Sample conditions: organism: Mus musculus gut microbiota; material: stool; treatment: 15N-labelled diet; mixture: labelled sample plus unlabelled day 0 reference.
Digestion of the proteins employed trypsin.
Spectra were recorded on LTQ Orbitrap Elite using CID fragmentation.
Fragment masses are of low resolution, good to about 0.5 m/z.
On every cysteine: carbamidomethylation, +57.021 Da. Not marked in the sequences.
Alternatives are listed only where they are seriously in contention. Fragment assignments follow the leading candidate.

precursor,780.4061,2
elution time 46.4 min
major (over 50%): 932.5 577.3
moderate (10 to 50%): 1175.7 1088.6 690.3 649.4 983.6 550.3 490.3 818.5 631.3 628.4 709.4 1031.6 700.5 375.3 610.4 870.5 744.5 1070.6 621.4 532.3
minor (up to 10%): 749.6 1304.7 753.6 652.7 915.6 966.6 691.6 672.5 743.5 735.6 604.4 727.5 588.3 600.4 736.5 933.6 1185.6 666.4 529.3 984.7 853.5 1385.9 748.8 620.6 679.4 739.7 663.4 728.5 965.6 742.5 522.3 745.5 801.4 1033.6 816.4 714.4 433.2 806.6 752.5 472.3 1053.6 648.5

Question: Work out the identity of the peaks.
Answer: 375.3 y3 +TVR, 490.3 y4 +D, 577.3 y5 +S, 690.3 y6 +L, 818.5 y7 +Q, 932.5 y8 +N, 1031.6 y9 +V, 1088.6 y10 +G, 1175.7 y11 +S, 588.3 y11++, 1304.7 y12 +E, 709.4 y13++ +L, 529.3 b6, 628.4 b7 +V, 742.5 b8 +N, 870.5 b9 +Q, 983.6 b10 +L, 1070.6 b11 +S, 1185.6 b12 +D, 1385.9 b14 +TV, 801.4 y7-NH3, 915.6 y8-NH3, 700.5 y13-H2O++, 610.4 b7-H2O, 853.5 b9-NH3, 965.6 b10-H2O, 966.6 b10-NH3, 1053.6 b11-NH3, 600.4 a7, 933.6 y8 M+1, 984.7 b10 M+1

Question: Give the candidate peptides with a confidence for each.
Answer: AALESGVNQLSDTVR
Confidence in the match: 99%